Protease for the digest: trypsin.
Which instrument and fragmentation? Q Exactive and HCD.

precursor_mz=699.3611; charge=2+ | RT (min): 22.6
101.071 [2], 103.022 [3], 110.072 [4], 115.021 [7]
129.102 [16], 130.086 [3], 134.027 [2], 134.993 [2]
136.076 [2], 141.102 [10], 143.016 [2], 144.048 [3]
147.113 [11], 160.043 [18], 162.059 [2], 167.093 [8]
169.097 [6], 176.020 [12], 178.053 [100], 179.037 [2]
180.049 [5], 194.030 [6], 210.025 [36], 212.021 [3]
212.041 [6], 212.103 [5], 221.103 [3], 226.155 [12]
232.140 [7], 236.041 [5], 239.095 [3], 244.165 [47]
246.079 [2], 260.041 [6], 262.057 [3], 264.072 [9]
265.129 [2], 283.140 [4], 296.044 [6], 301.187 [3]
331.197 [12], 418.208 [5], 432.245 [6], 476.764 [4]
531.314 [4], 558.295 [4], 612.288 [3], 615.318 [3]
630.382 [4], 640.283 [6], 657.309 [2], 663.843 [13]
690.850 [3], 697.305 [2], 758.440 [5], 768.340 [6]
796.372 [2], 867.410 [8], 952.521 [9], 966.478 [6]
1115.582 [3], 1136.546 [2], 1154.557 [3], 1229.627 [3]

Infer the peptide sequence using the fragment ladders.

For precursor m/z 699.3611 and charge 2+: neutral mass 1396.708 Da.

Reading the y ions from the C-terminus, with water plus a proton (19.018) as the start:
y1 147.113: +128.095 = K
y2 244.165: +97.052 = P
y3 331.197: +87.032 = S
y4 432.245: +101.048 = T
y5 531.314: +99.069 = V
y6 630.382: +99.068 = V
y7 758.440: +128.058 = Q
y8 952.521: +194.081 = H(+57.02)
y9 1115.582: +163.061 = Y
y10 1229.627: +114.045 = N
Last y ion to MH+: 168.09 = possibly A + P

For the b series, read from the N-terminus and start from a proton (1.007):
b2 169.097: +168.090 = possibly A + P
b3 283.140: +114.043 = N
b 640.283: +357.143 = a gap (residues unknown)
b 768.340: +128.057 = Q
b 867.410: +99.070 = V
b 966.478: +99.068 = V
b 1154.557: +188.079 = possibly G + M, or S + T
Remaining mass between the last b ion and MH+ - H2O: 225.15 = possibly K + P

The steps fix {168.090}NYH[Carbamidomethyl]QVVTSPK, where a mass stands for residues that they leave open.

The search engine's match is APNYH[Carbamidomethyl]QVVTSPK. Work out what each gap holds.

Gap 168.090 -> AP (168.090)
Total: 1396.710 Da calculated, 1396.708 Da from the precursor.

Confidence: 90%
Peaks accounted for:
* 147.113 = y1+
* 244.165 = y2+
* 331.197 = y3+
* 432.245 = y4+
* 531.314 = y5+
* 630.382 = y6+
* 758.440 = y7+
* 952.521 = y8+
* 476.764 = y8++
* 1115.582 = y9+
* 558.295 = y9++
* 1229.627 = y10+
* 615.318 = y10++
* 663.843 = y11++
* 169.097 = b2+
* 283.140 = b3+
* 640.283 = b5+
* 768.340 = b6+
* 867.410 = b7+
* 966.478 = b8+
* 1154.557 = b10+
* 129.102 = y1-H2O+
* 130.086 = y1-NH3+
* 226.155 = y2-H2O+
* 265.129 = b3-H2O+
* 1136.546 = b10-H2O+
* 141.102 = a2+
* 612.288 = a5+
* 690.850 = precursor-NH3++
* 697.305 = int PNYH[Carbamidomethyl]Q
* 796.372 = int PNYH[Carbamidomethyl]QV
* 101.071 = imm. Q
* 110.072 = imm. H
* 136.076 = imm. Y